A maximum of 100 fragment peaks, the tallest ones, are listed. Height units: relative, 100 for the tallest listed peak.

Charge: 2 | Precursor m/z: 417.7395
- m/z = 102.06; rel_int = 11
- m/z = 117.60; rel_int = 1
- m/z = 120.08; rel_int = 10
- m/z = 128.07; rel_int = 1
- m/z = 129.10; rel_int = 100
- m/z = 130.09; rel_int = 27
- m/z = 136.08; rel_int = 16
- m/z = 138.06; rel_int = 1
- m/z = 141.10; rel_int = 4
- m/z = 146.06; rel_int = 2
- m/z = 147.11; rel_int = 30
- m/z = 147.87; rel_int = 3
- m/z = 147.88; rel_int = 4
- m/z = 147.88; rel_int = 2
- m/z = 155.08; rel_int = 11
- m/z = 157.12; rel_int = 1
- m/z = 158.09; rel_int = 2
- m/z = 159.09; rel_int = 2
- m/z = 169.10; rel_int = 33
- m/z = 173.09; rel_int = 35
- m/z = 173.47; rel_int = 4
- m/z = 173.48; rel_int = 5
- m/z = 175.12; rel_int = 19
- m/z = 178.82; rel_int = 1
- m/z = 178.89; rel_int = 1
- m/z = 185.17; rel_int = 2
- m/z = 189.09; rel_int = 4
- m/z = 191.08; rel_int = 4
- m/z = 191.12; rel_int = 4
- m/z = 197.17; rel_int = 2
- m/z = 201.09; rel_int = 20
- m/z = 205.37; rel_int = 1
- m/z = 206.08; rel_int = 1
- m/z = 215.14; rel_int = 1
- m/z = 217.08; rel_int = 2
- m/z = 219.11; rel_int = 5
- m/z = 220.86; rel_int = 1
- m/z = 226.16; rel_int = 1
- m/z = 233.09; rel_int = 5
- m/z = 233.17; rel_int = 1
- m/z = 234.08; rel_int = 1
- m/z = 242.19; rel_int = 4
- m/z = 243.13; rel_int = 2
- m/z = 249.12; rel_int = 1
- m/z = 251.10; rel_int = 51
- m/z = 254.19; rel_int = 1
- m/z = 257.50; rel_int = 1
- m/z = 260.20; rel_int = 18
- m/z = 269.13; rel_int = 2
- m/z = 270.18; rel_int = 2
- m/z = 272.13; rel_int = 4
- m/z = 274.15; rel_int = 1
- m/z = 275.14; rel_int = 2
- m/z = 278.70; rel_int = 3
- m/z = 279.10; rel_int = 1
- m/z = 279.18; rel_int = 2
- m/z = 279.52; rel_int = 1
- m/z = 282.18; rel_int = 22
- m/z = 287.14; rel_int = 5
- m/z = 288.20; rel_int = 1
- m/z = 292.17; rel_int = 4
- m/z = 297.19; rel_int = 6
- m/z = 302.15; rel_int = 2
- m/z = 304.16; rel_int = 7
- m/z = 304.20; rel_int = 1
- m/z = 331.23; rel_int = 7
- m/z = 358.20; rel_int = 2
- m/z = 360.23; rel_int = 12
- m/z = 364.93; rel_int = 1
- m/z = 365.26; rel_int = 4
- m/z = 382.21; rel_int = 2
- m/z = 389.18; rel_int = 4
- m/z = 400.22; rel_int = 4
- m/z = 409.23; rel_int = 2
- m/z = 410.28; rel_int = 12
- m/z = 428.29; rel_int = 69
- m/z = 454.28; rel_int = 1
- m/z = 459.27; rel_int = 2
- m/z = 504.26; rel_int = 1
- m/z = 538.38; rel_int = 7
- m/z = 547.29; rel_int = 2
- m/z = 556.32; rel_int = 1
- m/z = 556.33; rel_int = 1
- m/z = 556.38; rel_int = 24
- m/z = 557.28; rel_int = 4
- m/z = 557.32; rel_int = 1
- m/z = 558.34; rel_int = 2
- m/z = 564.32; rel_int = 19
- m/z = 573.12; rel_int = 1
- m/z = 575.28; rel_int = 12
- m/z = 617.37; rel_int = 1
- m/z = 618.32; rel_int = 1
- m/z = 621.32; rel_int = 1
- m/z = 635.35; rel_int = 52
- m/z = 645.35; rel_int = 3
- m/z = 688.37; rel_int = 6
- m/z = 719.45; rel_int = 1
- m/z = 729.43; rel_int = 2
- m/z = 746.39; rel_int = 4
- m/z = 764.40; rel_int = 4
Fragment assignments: 147.11 [y1 +K], 260.20 [y2 +I], 331.23 [y3 +A], 428.29 [y4 +P], 556.38 [y5 +K], 278.70 [y5^2+], 719.45 [y6 +Y], 360.23 [y6^2+], 279.10 [b2 +DY], 575.28 [b5 +KPA], 688.37 [b6 +I], 129.10 [y1-H2O], 130.09 [y1-NH3], 242.19 [y2-H2O], 410.28 [y4-H2O], 270.18 [y5-NH3^2+], 389.18 [b3-H2O], 557.28 [b5-H2O], 251.10 [a2], 547.29 [a5], 409.23 [p-NH3^2+], 282.18 [int(PAI)], 297.19 [int(KPA)], 136.08 [imm(Y)]
Potential peptides: {"DYKPAIK": "99%"}
Modified residues: none | Molecular formula: C39H63N9O11 | Mass error: -0.3 ppm | Share of listed intensity explained: 54% | Bonds covered: 6 of 6 | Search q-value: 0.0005 | From protein: Adenylyl-sulphate reductase, alpha subunit (aprA, Q72DT2) | Organism: Nitratidesulfovibrio vulgaris | Observed mass: 833.464 Da | Residues the ladder does not order: none
Probable co-eluting peptide: AEAFIER [z=2] - 175.12 [y1], 201.09 [b2], 272.13 [b3], 304.16 [y2], 564.32 [y4], 635.35 [y5], 764.40 [y6]

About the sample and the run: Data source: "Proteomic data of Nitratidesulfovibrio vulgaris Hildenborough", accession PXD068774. Sample source (organism): Nitratidesulfovibrio vulgaris str. Hildenborough. The sample: strain: Hildenborough DSM 644; material: whole cell pellet; treatment: no sulfamethoxazole; dose: 0 µM; medium: hydrogen, acetate, sulfate; time: day 31, late stationary phase; extract: tryptic digest of crude extract. Digestion of the proteins employed trypsin. Instrument = Orbitrap Fusion; fragmentation = HCD.